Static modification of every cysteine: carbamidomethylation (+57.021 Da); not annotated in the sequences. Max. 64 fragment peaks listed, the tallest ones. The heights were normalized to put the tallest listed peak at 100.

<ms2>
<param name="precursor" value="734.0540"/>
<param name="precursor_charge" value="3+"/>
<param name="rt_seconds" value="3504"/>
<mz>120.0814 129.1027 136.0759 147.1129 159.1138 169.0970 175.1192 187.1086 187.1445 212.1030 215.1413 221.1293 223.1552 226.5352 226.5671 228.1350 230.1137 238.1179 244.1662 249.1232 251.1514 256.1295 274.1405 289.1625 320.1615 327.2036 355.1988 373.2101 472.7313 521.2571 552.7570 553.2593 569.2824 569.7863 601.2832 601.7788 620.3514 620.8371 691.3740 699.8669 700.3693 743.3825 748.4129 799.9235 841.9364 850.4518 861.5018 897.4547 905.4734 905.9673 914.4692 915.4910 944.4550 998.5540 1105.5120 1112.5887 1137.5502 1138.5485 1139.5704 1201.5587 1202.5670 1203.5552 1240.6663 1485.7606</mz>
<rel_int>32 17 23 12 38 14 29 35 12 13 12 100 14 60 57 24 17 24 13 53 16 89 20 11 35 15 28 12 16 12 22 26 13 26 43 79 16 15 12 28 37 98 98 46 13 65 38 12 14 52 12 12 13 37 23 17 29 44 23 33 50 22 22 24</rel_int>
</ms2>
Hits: {"VSSVQTISGTGANHLGAAFLNR": 0.99}
Elemental formula: C94H154N30O31
Calculated monoisotopic mass: 2199.1396 Da
Precursor mass error: +0.2 ppm
Share of listed intensity explained: 53%
Protein match: Aspartate aminotransferase (FOMPIDRAFT_1021172, S8EM07)
Measured neutral mass: 2199.140 Da
Peak identities: {"175.1192": "y1+", "289.1625": "y2+", "620.3514": "y5+", "748.4129": "y7+", "861.5018": "y8+", "998.5540": "y9+", "1112.5887": "y10+", "1240.6663": "y12+", "620.8371": "y12++", "699.8669": "y14++", "1485.7606": "y15+", "743.3825": "y15++", "799.9235": "y16++", "850.4518": "y17++", "914.4692": "y18++", "187.1086": "b2+", "274.1405": "b3+", "373.2101": "b4+", "841.9364": "y17-NH3++", "905.4734": "y18-H2O++", "905.9673": "y18-NH3++", "169.0970": "b2-H2O+", "256.1295": "b3-H2O+", "355.1988": "b4-H2O+", "159.1138": "a2+", "187.1445": "internal TI-CO", "212.1030": "internal QT-H2O", "215.1413": "internal TI", "223.1552": "internal HL-CO", "228.1350": "internal VQ", "230.1137": "internal QT", "251.1514": "internal HL", "120.0814": "imm. F", "700.3693": "y14++ iso1"}

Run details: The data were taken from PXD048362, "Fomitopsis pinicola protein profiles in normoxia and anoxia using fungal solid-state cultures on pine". This sample is of Fomitopsis pinicola origin. Proteolytic enzyme: trypsin. What were the spectra measured on? Orbitrap Exploris 480.